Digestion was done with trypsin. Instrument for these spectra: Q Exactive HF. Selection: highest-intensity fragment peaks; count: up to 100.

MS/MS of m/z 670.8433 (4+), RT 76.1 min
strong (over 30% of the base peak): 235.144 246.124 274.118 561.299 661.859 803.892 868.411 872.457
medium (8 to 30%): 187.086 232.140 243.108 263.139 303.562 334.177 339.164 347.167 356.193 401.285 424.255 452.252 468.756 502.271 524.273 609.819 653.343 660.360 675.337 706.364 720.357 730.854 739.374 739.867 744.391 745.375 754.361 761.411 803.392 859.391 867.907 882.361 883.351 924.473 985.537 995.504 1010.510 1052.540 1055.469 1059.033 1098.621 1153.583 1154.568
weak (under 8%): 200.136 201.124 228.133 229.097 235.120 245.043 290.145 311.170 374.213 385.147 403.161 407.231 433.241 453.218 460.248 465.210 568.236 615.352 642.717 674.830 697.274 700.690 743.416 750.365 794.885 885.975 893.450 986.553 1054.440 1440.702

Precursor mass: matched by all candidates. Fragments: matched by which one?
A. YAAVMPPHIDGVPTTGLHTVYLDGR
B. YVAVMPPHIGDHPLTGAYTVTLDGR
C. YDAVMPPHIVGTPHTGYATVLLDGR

Result: B, YVAVMPPHIGDHPLTGAYTVTLDGR.

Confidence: very high, 99%
Assigned peaks: 232.140 y_2 +GR, 347.167 y_3 +D, 460.248 y_4 +L, 561.299 y_5 +T, 660.360 y_6 +V, 761.411 y_7 +T, 924.473 y_8 +Y, 995.504 y_9 +A, 1052.540 y_10 +G, 1153.583 y_11 +T, 893.450 y_17^2+, 1010.510 y_19^2+ +PH, 1059.033 y_20^2+ +P, 706.364 y_20^3+, 263.139 b_2 +YV, 334.177 b_3 +A, 433.241 b_4 +V, 743.416 y_7-H2O, 744.391 y_7-NH3, 524.273 b_10-H2O^2+, 235.144 a_2, 502.271 int PPHIG